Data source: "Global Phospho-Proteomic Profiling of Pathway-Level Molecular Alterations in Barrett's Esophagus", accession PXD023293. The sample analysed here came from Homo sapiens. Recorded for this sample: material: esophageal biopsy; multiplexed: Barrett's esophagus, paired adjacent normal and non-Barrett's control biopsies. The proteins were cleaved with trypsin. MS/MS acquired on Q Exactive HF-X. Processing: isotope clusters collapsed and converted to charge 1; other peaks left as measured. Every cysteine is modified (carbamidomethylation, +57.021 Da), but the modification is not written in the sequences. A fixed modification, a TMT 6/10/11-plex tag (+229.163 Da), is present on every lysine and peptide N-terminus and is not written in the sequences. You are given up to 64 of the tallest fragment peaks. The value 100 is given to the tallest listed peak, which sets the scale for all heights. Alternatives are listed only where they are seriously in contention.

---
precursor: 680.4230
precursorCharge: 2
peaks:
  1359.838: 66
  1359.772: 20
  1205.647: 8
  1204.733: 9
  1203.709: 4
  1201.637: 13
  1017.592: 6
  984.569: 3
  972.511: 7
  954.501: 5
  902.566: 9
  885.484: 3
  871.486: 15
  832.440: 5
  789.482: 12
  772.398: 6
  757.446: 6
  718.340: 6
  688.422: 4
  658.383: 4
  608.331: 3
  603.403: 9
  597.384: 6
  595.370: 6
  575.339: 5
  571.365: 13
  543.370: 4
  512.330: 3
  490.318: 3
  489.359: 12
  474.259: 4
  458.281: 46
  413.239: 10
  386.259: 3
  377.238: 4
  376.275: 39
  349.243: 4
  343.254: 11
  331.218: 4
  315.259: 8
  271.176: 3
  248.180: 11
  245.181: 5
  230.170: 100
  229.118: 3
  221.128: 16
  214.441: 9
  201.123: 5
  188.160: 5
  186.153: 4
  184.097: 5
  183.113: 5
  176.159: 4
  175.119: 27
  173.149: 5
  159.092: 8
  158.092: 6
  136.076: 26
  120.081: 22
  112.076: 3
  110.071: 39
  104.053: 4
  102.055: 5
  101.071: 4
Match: LDIWNIK (99%)
Modified residues: only the fixed ones
Molecular formula: C59[13C]8H108N12[15N]2O15
Monoisotopic mass: 1358.8328 Da
Intensity explained: 50%
Cleavages seen: 6 of 6
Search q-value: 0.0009
Order taken from the database: none
What each peak is: 159.092: immonium W, 230.170: intact tag, 315.259: a1, 343.254: b1, 376.275: y1, 458.281: b2, 489.359: y2, 543.370: a3, 571.365: b3, 603.403: y3, 757.446: b4, 789.482: y4, 871.486: b5, 902.566: y5, 984.569: b6, 1017.592: y6, 1359.838: parent